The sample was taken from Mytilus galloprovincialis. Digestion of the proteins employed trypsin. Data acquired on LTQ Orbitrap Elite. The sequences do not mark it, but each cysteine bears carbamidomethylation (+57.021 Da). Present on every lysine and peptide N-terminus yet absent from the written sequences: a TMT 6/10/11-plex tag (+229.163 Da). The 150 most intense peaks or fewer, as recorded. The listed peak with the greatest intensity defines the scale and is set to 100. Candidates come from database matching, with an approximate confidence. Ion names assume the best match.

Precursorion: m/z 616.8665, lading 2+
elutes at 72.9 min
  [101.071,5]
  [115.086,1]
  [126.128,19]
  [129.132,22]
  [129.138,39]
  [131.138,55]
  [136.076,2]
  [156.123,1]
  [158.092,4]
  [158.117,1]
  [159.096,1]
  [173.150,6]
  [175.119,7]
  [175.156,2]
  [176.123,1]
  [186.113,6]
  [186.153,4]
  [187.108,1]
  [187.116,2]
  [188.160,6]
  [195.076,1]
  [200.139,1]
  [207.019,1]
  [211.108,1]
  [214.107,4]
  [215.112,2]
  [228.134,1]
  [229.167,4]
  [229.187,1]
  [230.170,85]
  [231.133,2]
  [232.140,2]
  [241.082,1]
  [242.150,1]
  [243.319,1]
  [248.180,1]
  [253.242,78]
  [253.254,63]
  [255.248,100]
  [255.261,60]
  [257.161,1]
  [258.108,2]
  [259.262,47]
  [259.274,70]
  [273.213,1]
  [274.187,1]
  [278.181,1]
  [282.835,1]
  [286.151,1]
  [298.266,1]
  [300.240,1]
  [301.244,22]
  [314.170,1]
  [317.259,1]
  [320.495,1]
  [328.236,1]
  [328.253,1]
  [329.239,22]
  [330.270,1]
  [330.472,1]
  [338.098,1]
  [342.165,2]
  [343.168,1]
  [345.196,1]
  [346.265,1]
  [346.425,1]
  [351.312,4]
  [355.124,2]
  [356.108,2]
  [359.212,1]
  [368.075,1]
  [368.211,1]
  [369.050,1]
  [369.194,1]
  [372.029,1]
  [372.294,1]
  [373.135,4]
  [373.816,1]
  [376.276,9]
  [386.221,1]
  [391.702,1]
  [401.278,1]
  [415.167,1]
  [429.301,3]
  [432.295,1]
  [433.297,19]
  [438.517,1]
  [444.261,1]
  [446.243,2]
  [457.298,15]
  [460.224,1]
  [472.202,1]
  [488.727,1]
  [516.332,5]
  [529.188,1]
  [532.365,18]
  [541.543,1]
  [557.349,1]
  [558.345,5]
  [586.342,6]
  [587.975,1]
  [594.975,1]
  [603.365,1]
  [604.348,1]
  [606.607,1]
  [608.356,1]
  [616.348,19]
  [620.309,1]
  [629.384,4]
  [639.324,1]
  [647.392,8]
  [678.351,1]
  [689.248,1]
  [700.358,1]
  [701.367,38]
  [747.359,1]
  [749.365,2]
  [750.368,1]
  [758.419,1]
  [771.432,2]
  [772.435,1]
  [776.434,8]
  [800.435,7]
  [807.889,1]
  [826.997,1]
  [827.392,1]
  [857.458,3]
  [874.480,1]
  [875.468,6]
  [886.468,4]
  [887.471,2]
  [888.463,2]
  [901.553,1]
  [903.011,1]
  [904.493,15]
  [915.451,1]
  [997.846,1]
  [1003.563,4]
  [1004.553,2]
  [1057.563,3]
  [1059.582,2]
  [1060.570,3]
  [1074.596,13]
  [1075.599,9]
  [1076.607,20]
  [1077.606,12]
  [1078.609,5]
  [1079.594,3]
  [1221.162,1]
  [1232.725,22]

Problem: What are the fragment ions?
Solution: y1 376.276, y2 433.297, y3 532.365, y4 647.392, y5 776.434, y6 904.493, b1 329.239, b2 457.298, b3 586.342, b4 701.367, b5 800.435, b6 857.458, y4-H2O 629.384, y5-H2O 758.419, a1 301.244, a2 429.301, a3 558.345, a5 772.435, prec-NH3 2+ 608.356, prec 1232.725, int(QED-H2O) 355.124, int(QED) 373.135, int(QEDV) 472.202, Imm-Q 101.071, intact tag 230.170, reporter 126.128, reporter 129.132, reporter 129.138, reporter 131.138

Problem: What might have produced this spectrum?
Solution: VQEDVGK
Probability: 99%
Could also be: -

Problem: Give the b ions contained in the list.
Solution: b1, b2, b3, b4, b5 and b6.

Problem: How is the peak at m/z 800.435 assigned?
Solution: That peak, m/z 800.435, is b5: the first 5 residues (VQEDV), charge 1+.

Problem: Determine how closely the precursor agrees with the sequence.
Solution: +0.5 ppm, based on a calculated m/z of 616.8662.